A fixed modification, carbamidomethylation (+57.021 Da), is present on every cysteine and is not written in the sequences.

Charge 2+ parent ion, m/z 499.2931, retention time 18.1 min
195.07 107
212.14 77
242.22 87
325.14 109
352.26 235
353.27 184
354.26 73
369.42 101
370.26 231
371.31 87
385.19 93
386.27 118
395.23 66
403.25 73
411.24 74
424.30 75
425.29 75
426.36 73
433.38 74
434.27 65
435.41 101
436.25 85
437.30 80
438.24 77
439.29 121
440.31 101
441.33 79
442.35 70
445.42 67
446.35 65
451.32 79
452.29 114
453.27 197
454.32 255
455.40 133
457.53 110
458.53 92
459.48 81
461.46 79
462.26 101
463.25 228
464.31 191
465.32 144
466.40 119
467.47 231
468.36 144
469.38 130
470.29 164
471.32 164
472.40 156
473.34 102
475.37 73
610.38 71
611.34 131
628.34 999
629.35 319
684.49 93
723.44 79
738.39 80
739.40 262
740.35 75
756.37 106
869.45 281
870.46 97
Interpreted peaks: 403.25 [y3 +QQK], 628.34 [y5 +PQ], 756.37 [y6 +Q], 869.45 [y7 +L], 435.41 [y7 2+], 242.22 [b2 +KL], 370.26 [b3 +Q], 467.47 [b4 +P], 723.44 [b6 +QQ], 385.19 [y3-H2O], 386.27 [y3-NH3], 610.38 [y5-H2O], 611.34 [y5-NH3], 739.40 [y6-NH3], 352.26 [b3-H2O], 629.35 [y5 isotope], 740.35 [y6-NH3 isotope], 870.46 [y7 isotope]
Ranked matches:
#1 KLQPQQQK	0.99
Mods: none | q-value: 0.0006 | Organism: Trypanosoma cruzi | Observed mass: 996.572 Da

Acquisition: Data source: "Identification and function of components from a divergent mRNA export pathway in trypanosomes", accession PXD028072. The sample is from Trypanosoma cruzi Dm28c. The study looks for protein interactors of the mRNA export factors TcSub2 and TceIF4AIII in Trypanosoma cruzi, to find new parts of the trypanosome mRNA maturation and export machinery. Each bait purification is paired with a wild-type control purification. The protein sample was treated with trypsin for digestion. Measured on LTQ Orbitrap XL ETD. MS2 resolution: low (0.5 m/z tolerance).